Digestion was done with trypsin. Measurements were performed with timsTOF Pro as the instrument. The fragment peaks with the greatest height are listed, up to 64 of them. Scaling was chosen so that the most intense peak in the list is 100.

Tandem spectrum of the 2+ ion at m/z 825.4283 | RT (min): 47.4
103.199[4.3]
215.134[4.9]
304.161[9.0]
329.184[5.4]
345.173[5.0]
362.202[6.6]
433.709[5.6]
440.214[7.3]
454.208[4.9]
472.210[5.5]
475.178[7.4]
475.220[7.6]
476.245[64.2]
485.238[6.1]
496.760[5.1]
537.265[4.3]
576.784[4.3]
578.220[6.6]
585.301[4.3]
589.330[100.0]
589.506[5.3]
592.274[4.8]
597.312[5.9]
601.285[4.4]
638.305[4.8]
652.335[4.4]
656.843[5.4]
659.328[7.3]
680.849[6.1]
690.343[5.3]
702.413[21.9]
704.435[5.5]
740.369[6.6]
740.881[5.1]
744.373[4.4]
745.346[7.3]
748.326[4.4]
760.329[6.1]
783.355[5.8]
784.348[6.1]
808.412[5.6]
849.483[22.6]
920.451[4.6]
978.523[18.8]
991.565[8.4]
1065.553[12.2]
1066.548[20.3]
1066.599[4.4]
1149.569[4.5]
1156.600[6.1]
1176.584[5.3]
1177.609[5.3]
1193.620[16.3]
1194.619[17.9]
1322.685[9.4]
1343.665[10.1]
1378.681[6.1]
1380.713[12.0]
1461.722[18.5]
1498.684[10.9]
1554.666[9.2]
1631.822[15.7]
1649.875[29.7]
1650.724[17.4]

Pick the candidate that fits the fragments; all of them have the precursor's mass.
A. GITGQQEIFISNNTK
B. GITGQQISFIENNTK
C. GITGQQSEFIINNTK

C - GITGQQSEFIINNTK. Count the b and y ions that match: 9 for A, 9 for B and 13 for C.

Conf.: 0.99
Peak identities: y5+ 589.330; y4+ 476.245; y7+ 849.483; y6+ 702.413; y8+ 978.523; y13-H2O+ 1461.722; y10+ isotope 1194.619; y10+ 1193.620; y9+ 1065.553; b5-NH3+ 440.214; y3+ 362.202; y13++ 740.369; y12-H2O++ 680.849; b8-NH3+ 784.348; y12+ 1378.681; b11-H2O+ 1156.600; y10++ 597.312; b8-H2O+ 783.355; b4+ 329.184; y10-NH3+ 1176.584; y3-NH3+ 345.173; y11-H2O++ 652.335; b6+ 585.301